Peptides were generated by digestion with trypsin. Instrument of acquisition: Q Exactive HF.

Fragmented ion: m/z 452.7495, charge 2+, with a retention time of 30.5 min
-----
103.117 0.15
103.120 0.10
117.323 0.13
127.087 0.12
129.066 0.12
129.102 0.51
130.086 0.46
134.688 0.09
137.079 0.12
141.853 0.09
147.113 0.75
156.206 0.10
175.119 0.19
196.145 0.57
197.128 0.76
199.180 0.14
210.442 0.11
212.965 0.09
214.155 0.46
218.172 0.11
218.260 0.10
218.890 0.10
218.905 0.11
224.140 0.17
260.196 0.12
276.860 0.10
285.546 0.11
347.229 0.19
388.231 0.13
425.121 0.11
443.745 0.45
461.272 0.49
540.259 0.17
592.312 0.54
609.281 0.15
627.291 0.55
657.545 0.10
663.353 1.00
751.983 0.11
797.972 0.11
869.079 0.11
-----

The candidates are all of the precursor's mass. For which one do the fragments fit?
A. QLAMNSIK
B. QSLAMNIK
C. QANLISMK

Answer: A
b and y ion matches: 6 for A, 2 for B and 1 for C.

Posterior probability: 99%
Explained peaks: 129.102 y1-18, 130.086 y1-17, 147.113 y1, 214.155 a2, 224.140 b2-18, 260.196 y2, 347.229 y3, 443.745 parent-18^2, 461.272 y4, 540.259 b5-18, 592.312 y5, 627.291 b6-18, 663.353 y6